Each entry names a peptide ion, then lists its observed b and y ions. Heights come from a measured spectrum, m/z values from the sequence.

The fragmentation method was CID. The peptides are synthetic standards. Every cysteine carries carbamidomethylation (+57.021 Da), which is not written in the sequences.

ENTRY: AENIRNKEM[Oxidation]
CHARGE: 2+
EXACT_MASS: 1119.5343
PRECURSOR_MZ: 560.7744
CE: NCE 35
• [166.053, 23] [y1]
• [201.087, 25] [b2]
• [315.130, 27] [b3]
• [403.713, 7] [y6^2+]
• [460.735, 83] [y7^2+]
• [525.256, 9] [y8^2+]
• [537.234, 58] [y4]
• [693.335, 37] [y5]
• [698.358, 9] [b6]
• [826.453, 100] [b7]
• [920.462, 10] [y7]
• [955.496, 38] [b8]
$$$$

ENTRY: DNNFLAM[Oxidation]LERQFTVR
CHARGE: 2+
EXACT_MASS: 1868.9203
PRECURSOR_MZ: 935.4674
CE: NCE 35
• [274.187, 1] [y2]
• [344.120, 1] [b3]
• [375.235, 1] [y3]
• [468.257, 1] [y7^2+]
• [491.188, 3] [b4]
• [522.303, 1] [y4]
• [524.799, 1] [y8^2+]
• [598.316, 1] [y9^2+]
• [604.273, 2] [b5]
• [650.362, 8] [y5]
• [675.310, 1] [b6]
• [690.377, 1] [y11^2+]
• [748.354, 2] [b12^2+]
• [763.911, 2] [y12^2+]
• [798.877, 2] [b13^2+]
• [806.463, 16] [y6]
• [820.932, 2] [y13^2+]
• [822.345, 2] [b7]
• [848.412, 2] [b14^2+]
• [877.954, 100] [y14^2+]
• [935.429, 1] [b8]
• [935.506, 1] [y7]
• [1048.590, 2] [y8]
• [1064.472, 1] [b9]
• [1195.625, 1] [y9]
• [1220.573, 4] [b10]
• [1266.662, 1] [y10]
• [1348.631, 1] [b11]
• [1379.746, 1] [y11]
• [1495.700, 2] [b12]
• [1526.815, 1] [y12]
• [1596.748, 2] [b13]
• [1640.858, 1] [y13]
• [1695.816, 7] [b14]
$$$$

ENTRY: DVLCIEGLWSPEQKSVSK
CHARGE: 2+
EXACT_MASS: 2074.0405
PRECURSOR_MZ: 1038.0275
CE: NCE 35
• [328.187, 4] [b3]
• [333.213, 1] [y3]
• [420.245, 10] [y4]
• [488.217, 9] [b4]
• [495.267, 1] [y9^2+]
• [548.340, 5] [y5]
• [588.306, 2] [y10^2+]
• [601.301, 7] [b5]
• [644.848, 1] [y11^2+]
• [673.359, 2] [y12^2+]
• [676.399, 13] [y6]
• [730.344, 6] [b6]
• [737.880, 1] [y13^2+]
• [787.365, 13] [b7]
• [805.441, 3] [y7]
• [828.409, 1] [b14^2+]
• [871.925, 1] [b15^2+]
• [874.438, 30] [y15^2+]
• [900.450, 30] [b8]
• [902.494, 71] [y8]
• [964.975, 1] [b17^2+]
• [989.526, 100] [y9]
• [1086.529, 22] [b9]
• [1173.561, 15] [b10]
• [1175.605, 91] [y10]
• [1270.614, 2] [b11]
• [1288.690, 11] [y11]
• [1345.711, 55] [y12]
• [1399.656, 1] [b12]
• [1474.754, 25] [y13]
• [1527.715, 1] [b13]
• [1587.838, 7] [y14]
• [1655.810, 2] [b14]
• [1742.842, 2] [b15]
• [1841.910, 10] [b16]
$$$$

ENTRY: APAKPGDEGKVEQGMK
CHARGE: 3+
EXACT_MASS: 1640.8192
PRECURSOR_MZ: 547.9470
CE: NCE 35
• [169.097, 4] [b2]
• [232.120, 1] [y4^2+]
• [233.145, 2] [b5^2+]
• [240.134, 6] [b3]
• [278.153, 5] [y2]
• [319.169, 2] [b7^2+]
• [335.175, 3] [y3]
• [346.176, 4] [y6^2+]
• [368.229, 11] [b4]
• [410.223, 8] [y7^2+]
• [412.201, 4] [b9^2+]
• [438.734, 54] [y8^2+]
• [463.233, 18] [y4]
• [465.282, 5] [b5]
• [476.248, 10] [b10^2+]
• [503.255, 63] [y9^2+]
• [522.303, 10] [b6]
• [525.783, 37] [b11^2+]
• [560.769, 3] [y10^2+]
• [590.304, 13] [b12^2+]
• [592.276, 13] [y5]
• [637.330, 100] [b7]
• [637.806, 100] [y12^2+]
• [654.333, 6] [b13^2+]
• [682.844, 9] [b14^2+]
• [691.344, 26] [y6]
• [701.853, 28] [y13^2+]
• [737.372, 58] [y14^2+]
• [748.364, 39] [b15^2+]
• [766.373, 22] [b8]
• [785.898, 19] [y15^2+]
• [819.439, 4] [y7]
• [823.394, 7] [b9]
• [876.461, 5] [y8]
• [951.489, 4] [b10]
• [1005.503, 1] [y9]
• [1050.558, 1] [b11]
• [1177.552, 1] [y11]
$$$$

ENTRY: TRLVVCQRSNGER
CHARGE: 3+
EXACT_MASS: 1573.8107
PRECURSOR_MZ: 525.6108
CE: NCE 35
• [175.119, 12] [y1]
• [181.095, 1] [y3^2+]
• [186.124, 1] [b3^2+]
• [238.117, 1] [y4^2+]
• [258.156, 5] [b2]
• [281.633, 1] [y5^2+]
• [285.192, 1] [b5^2+]
• [304.162, 1] [y2]
• [359.683, 1] [y6^2+]
• [361.183, 3] [y3]
• [365.207, 2] [b6^2+]
• [371.240, 2] [b3]
• [423.712, 4] [y7^2+]
• [429.237, 1] [b7^2+]
• [470.309, 14] [b4]
• [475.226, 6] [y4]
• [503.728, 7] [y8^2+]
• [507.287, 17] [b8^2+]
• [550.803, 2] [b9^2+]
• [553.262, 17] [y9^2+]
• [562.258, 17] [y5]
• [569.377, 17] [b5]
• [602.796, 18] [y10^2+]
• [607.825, 7] [b10^2+]
• [636.336, 13] [b11^2+]
• [659.338, 78] [y11^2+]
• [700.857, 100] [b12^2+]
• [718.359, 1] [y6]
• [729.408, 6] [b6]
• [737.389, 1] [y12^2+]
• [846.418, 1] [y7]
• [857.466, 2] [b7]
• [1006.448, 1] [y8]
• [1013.567, 1] [b8]
$$$$